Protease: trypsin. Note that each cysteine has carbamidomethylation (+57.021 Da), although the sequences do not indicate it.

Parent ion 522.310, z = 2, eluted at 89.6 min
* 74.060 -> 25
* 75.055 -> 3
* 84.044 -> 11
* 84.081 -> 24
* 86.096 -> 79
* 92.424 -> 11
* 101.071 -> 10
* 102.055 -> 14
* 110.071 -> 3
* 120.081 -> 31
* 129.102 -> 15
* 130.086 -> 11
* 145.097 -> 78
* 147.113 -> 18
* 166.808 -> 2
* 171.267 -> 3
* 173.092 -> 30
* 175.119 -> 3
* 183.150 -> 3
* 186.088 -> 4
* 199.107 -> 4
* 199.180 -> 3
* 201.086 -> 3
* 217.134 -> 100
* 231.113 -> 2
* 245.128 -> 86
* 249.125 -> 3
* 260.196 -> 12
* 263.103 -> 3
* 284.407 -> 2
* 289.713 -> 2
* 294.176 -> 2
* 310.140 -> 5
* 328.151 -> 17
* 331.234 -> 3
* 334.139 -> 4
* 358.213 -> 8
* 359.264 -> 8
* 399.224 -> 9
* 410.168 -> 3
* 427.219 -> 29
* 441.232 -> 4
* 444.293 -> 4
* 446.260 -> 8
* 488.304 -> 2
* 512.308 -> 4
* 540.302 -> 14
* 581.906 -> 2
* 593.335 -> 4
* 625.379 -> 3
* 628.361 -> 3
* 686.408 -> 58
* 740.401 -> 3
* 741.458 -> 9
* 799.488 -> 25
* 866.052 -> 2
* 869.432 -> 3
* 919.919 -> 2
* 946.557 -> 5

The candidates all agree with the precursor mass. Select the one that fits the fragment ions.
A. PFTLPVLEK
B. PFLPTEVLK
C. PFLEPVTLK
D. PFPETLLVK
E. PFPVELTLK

B, which is PFLPTEVLK.

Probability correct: 99%
Peak annotations:
74.06  imm(T)
84.04  imm(E-H2O)
84.08  imm(K-NH3)
86.10  imm(L/I)
102.06  imm(E)
120.08  imm(F)
129.10  y1-H2O
130.09  y1-NH3
147.11  y1
199.11  int PT
217.13  a2
245.13  b2
260.20  y2
310.14  int PTE-H2O
328.15  int PTE
358.21  b3
359.26  y3
427.22  int PTEV
441.23  int LPTE
488.30  y4
540.30  int PTEVL
686.41  y6
799.49  y7
946.56  y8